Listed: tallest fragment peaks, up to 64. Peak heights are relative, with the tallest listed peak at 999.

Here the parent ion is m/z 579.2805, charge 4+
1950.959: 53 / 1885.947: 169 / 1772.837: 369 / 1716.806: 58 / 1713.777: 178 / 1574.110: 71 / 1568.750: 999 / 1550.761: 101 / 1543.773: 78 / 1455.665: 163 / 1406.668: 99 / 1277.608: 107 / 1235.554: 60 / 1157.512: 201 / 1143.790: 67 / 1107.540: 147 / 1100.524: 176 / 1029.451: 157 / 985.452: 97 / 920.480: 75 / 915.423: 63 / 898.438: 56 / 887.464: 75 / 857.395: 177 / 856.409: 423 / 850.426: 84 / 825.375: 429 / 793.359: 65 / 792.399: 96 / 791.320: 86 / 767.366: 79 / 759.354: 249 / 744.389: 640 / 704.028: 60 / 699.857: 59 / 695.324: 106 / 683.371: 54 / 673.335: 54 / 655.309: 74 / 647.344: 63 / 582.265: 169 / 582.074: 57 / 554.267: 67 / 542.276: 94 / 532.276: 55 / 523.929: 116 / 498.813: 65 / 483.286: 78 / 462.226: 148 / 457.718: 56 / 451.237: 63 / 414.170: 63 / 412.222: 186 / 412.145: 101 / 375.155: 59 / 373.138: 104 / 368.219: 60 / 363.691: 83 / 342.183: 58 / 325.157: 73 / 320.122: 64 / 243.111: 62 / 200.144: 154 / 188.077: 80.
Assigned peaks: 744.389: y7; 1100.524: y11; 699.857: y14²⁺; 1568.750: y16; 1772.837: y18; 1885.947: y19; 1029.451: b11; 1455.665: b16; 363.691: y7-H2O²⁺; 898.438: y9-H2O; 985.452: y10-H2O; 1550.761: y16-H2O; 412.145: b5-NH3; 373.138: internal SGDP(ox)
Plausible peptides:
* GEAGNIGFP(ox)GP(ox)KGPSGDP(ox)GKP(ox)GEK, probability 0.35
* another sequence or form, probability 0.65

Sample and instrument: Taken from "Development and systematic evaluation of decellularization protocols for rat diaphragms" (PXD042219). Biological source: Rattus norvegicus. Proteins were proteolysed with trypsin. The experiment used impact II as its mass spectrometer.